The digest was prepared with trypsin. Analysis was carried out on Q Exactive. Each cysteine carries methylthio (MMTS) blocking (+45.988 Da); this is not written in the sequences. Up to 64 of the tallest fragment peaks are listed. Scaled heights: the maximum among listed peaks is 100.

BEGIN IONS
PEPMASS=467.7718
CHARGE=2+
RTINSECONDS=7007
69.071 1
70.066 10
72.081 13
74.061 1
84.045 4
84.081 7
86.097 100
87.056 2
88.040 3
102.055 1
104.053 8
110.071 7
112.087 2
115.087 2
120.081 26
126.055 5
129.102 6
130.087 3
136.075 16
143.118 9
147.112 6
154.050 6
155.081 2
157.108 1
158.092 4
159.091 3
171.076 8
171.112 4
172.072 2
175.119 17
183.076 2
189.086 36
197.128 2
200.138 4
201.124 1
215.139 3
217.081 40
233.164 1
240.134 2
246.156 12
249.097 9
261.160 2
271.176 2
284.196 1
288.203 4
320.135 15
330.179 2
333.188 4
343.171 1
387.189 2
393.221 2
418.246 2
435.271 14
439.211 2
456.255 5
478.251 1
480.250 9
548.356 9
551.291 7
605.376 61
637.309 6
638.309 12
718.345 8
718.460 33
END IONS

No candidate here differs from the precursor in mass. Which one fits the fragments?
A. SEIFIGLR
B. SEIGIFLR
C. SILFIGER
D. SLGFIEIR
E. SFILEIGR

It's B: SEIGIFLR.

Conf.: secure
What each peak is:
| m/z | ion |
|---|---|
| 84.045 | imm E-18 |
| 86.097 | imm L/I |
| 102.055 | imm E |
| 112.087 | imm R-17 |
| 120.081 | imm F |
| 143.118 | int. IG-28 |
| 157.108 | y1-18 |
| 158.092 | y1-17 |
| 171.112 | int. IG |
| 175.119 | y1 |
| 189.086 | a2 |
| 217.081 | b2 |
| 233.164 | int. IF-28 |
| 261.160 | int. IF |
| 271.176 | y2-17 |
| 284.196 | int. IGI |
| 288.203 | y2 |
| 387.189 | b4 |
| 418.246 | y3-17 |
| 435.271 | y3 |
| 548.356 | y4 |
| 605.376 | y5 |
| 718.460 | y6 |